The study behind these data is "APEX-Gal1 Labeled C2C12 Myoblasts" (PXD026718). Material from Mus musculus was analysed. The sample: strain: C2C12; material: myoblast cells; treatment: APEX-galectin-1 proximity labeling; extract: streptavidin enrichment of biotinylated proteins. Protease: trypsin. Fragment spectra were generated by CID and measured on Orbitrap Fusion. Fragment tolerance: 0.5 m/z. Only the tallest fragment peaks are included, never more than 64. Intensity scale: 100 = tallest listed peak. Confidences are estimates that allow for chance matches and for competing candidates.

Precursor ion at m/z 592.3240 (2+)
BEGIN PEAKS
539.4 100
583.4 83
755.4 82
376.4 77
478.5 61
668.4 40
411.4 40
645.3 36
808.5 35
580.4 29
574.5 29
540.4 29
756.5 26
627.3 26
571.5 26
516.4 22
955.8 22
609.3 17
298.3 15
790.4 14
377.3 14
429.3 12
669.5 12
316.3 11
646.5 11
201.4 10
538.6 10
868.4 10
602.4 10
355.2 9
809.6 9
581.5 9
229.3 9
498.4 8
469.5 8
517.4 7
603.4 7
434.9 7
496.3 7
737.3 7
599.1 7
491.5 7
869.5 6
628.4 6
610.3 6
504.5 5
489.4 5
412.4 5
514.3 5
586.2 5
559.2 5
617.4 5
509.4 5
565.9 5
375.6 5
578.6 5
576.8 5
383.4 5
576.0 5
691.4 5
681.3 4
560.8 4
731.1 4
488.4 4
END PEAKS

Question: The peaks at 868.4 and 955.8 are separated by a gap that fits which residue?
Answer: The gap comes to 87.4. The residue that fits is serine (S), residue mass 87.0.

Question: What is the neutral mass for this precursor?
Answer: A neutral mass of 1182.633 Da follows from (m/z − 1.00728) × 2.

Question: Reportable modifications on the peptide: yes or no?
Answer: Yes, it bears a TMT 6/10/11-plex tag on K8.

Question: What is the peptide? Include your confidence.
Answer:
- DISLSEYK[+229.1629]: secure, 99%

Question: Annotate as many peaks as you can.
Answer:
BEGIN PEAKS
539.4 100 [y2]
583.4 83 [p-H2O 2+]
755.4 82 [y4]
376.4 77 [y1]
478.5 61 [y6 2+]
668.4 40 [y3]
411.4 40 [b4-H2O]
645.3 36 [b6]
808.5 35 [b7]
580.4 29 [unknown]
574.5 29 [unknown]
540.4 29 [y2 13C]
756.5 26 [y4 13C]
627.3 26 [b6-H2O]
571.5 26 [unknown]
516.4 22 [b5]
955.8 22 [y6]
609.3 17 [unknown]
298.3 15 [b3-H2O]
790.4 14 [b7-H2O]
377.3 14 [y1 13C]
429.3 12 [b4]
669.5 12 [y3 13C]
316.3 11 [b3]
646.5 11 [b6 13C]
201.4 10 [a2]
538.6 10 [unknown]
868.4 10 [y5]
602.4 10 [unknown]
355.2 9 [unknown]
809.6 9 [b7 13C]
581.5 9 [unknown]
229.3 9 [b2]
498.4 8 [b5-H2O]
469.5 8 [unknown]
517.4 7 [b5 13C]
603.4 7 [unknown]
434.9 7 [y5 2+]
496.3 7 [unknown]
737.3 7 [unknown]
599.1 7 [unknown]
491.5 7 [unknown]
869.5 6 [y5 13C]
628.4 6 [b6-H2O 13C]
610.3 6 [unknown]
504.5 5 [unknown]
489.4 5 [unknown]
412.4 5 [b4-H2O 13C]
514.3 5 [unknown]
586.2 5 [unknown]
559.2 5 [unknown]
617.4 5 [a6]
509.4 5 [unknown]
565.9 5 [unknown]
375.6 5 [unknown]
578.6 5 [unknown]
576.8 5 [unknown]
383.4 5 [unknown]
576.0 5 [unknown]
691.4 5 [unknown]
681.3 4 [unknown]
560.8 4 [unknown]
731.1 4 [unknown]
488.4 4 [a5]
END PEAKS

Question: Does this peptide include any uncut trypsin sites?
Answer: Missed cleavages: none.